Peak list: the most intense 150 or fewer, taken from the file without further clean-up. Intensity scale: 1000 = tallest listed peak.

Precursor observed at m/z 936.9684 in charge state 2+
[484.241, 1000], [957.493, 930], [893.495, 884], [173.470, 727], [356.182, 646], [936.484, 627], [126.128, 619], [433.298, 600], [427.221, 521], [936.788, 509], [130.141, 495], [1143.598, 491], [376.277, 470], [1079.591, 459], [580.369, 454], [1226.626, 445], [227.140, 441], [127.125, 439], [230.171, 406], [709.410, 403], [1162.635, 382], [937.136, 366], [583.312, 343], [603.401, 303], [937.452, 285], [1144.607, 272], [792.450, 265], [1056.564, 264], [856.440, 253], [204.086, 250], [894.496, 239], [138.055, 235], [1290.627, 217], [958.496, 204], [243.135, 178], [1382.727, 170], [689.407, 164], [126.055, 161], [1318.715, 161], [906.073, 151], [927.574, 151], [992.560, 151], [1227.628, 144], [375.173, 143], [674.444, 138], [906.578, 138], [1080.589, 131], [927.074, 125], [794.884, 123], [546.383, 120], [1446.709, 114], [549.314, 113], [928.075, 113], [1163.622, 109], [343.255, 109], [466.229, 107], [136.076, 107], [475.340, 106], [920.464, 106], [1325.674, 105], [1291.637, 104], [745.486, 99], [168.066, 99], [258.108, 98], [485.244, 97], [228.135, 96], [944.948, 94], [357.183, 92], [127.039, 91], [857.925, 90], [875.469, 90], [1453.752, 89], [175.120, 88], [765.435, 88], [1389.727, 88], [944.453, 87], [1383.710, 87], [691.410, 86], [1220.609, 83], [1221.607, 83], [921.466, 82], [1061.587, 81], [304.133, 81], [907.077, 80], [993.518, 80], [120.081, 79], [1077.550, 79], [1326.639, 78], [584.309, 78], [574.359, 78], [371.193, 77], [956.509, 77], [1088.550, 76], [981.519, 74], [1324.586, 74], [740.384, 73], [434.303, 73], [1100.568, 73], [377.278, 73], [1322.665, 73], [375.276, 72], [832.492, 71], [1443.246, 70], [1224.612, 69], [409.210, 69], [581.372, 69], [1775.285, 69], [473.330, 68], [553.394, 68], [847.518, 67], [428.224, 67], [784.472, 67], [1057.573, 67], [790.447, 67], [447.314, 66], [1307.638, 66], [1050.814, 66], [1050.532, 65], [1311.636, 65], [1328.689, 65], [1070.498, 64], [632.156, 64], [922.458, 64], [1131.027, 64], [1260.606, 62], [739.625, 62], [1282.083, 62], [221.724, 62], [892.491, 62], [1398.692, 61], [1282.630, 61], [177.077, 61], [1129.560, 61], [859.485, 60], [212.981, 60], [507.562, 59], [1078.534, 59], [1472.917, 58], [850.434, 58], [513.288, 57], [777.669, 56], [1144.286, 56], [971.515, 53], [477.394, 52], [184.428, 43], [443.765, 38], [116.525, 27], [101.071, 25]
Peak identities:
m/z 376.277: y(1) +K(+229.16)
m/z 433.298: y(2) +G
m/z 580.369: y(3) +F
m/z 709.410: y(4) +E
m/z 856.440: y(5) +M(+15.99)
m/z 957.493: y(6) +T
m/z 1056.564: y(7) +V
m/z 1143.598: y(8) +S
m/z 1290.627: y(9) +M(+15.99)
m/z 1446.709: y(11) +GV
m/z 227.140: b(2) +(+42.01)-AL
m/z 356.182: b(3) +E
m/z 427.221: b(4) +A
m/z 484.241: b(5) +G
m/z 583.312: b(6) +V
m/z 792.450: y(5)-CH4SO
m/z 893.495: y(6)-CH4SO
m/z 992.560: y(7)-CH4SO
m/z 1079.591: y(8)-CH4SO
m/z 1226.626: y(9)-CH4SO
m/z 1382.727: y(11)-CH4SO
m/z 1453.752: y(12)-CH4SO
m/z 409.210: b(4)-H2O
m/z 466.229: b(5)-H2O
m/z 228.135: internal-AGV
m/z 243.135: internal-LE
m/z 258.108: internal-EAG
m/z 304.133: internal-GVM(+15.99)
m/z 371.193: internal-LEAG
m/z 375.173: internal-AGVM(+15.99)
m/z 120.081: immonium F
m/z 230.171: whole tag
m/z 126.128: reporter
m/z 127.125: reporter
m/z 130.141: reporter
m/z 357.183: b(3) M+1
m/z 377.278: y(1) M+1
m/z 428.224: b(4) M+1
m/z 434.303: y(2) M+1
m/z 485.244: b(5) M+1
m/z 581.372: y(3) M+1
m/z 894.496: y(6)-CH4SO M+1
m/z 958.496: y(6) M+1
m/z 1057.573: y(7) M+1
m/z 1080.589: y(8)-CH4SO M+1
m/z 1144.607: y(8) M+1
m/z 1227.628: y(9)-CH4SO M+1
m/z 1291.637: y(9) M+1
Possible sequences:
  (+42.01)-ALEAGVM(+15.99)SVTM(+15.99)EFGK(+229.16), very strong
Precursor mass error: +0.6 ppm
Backbone bonds with an ion: 13 of 14
Order taken from the database: A1-L2

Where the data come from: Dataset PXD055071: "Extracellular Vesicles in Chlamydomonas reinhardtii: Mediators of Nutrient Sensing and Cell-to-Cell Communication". Sampled organism(s): Chlamydomonas reinhardtii. Conditions of this sample: material: extracellular vesicles from culture medium. The peptides come from proteins digested with trypsin. Peptides were fragmented with HCD and the spectra were recorded on Orbitrap Fusion.